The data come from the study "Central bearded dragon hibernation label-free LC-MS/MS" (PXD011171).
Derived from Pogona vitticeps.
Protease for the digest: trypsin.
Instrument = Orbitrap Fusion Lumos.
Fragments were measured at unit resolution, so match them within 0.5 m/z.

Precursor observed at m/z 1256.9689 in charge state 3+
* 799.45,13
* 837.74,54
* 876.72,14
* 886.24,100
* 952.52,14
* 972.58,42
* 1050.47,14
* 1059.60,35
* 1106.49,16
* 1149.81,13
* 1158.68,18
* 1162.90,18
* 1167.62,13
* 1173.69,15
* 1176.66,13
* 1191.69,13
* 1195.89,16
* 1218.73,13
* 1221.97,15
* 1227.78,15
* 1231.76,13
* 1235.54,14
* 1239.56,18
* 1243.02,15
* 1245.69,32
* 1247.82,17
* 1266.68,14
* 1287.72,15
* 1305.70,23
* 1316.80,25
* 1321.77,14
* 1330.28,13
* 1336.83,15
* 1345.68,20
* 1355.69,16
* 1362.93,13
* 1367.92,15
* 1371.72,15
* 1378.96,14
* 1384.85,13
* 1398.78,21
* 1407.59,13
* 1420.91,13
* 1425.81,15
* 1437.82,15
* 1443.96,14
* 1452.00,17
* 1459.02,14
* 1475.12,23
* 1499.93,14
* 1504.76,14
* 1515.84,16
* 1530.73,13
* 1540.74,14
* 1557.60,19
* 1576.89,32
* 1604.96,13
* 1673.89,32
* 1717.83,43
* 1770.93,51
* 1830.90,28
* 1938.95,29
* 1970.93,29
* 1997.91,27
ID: AAAPFSPTRSMTSPLSDLPAPPPYASVSPPPETLYR
Certainty: fairly high, 90%
Mods: none
Chemical formula: C171H262N42O52S
Monoisotopic mass: 3767.8869 Da
Share of listed intensity explained: 45%
Bonds covered: 12 of 35
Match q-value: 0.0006
Identified fragments:
| m/z | ion |
|---|---|
| 972.58 | y8 |
| 1059.60 | y9 |
| 1158.68 | y10 |
| 1245.69 | y11 |
| 1316.80 | y12 |
| 1576.89 | y14 |
| 1673.89 | y15 |
| 837.74 | y15²⁺ |
| 1770.93 | y16 |
| 886.24 | y16²⁺ |
| 1938.95 | y18 |
| 1305.70 | b13 |
| 1515.84 | b15 |
| 1717.83 | b17 |
| 1830.90 | b18 |
| 1355.69 | b27²⁺ |
| 1287.72 | b13-H2O |